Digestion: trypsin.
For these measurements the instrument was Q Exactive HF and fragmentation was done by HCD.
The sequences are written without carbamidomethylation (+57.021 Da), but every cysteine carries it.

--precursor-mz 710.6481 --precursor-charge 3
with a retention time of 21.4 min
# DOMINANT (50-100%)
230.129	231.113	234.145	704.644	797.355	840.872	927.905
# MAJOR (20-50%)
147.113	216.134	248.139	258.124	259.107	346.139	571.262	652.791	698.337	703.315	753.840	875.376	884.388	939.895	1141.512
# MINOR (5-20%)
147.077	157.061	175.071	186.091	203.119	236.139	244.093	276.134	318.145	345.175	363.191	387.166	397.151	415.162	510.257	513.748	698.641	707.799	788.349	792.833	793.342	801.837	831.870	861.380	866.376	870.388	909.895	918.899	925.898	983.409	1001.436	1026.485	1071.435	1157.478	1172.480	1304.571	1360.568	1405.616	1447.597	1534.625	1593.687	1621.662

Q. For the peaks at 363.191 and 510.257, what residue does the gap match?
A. The residue mass of phenylalanine (F) is 147.068, which matches the gap of 147.066.

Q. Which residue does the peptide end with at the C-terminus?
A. Lysine, i.e. K.

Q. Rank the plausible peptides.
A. QFSSSSTTYN(deam)RGDSTFESK (almost certain)

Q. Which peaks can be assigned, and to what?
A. 147.077 (internal SS-CO) | 147.113 (y1) | 157.061 (internal SS-H2O) | 175.071 (internal SS) | 216.134 (y2-H2O) | 234.145 (y2) | 248.139 (a2) | 258.124 (b2-H2O) | 259.107 (b2-NH3) | 276.134 (b2) | 345.175 (y3-H2O) | 346.139 (b3-NH3) | 363.191 (y3) | 510.257 (y4) | 513.748 (y9++) | 571.262 (y10++) | 652.791 (y11++) | 698.337 (y6) | 703.315 (y12++) | 704.644 (parent-H2O+++) | 707.799 (b13-H2O++) | 753.840 (y13++) | 788.349 (y14-H2O++) | 797.355 (y14++) | 801.837 (b15-H2O++) | 831.870 (y15-H2O++) | 840.872 (y15++) | 870.388 (y8) | 875.376 (b16-H2O++) | 918.899 (y17-H2O++) | 927.905 (y17++) | 939.895 (b17-H2O++) | 983.409 (b18-H2O++) | 1001.436 (y18++) | 1026.485 (y9) | 1141.512 (y10) | 1304.571 (y11) | 1405.616 (y12) | 1593.687 (y14)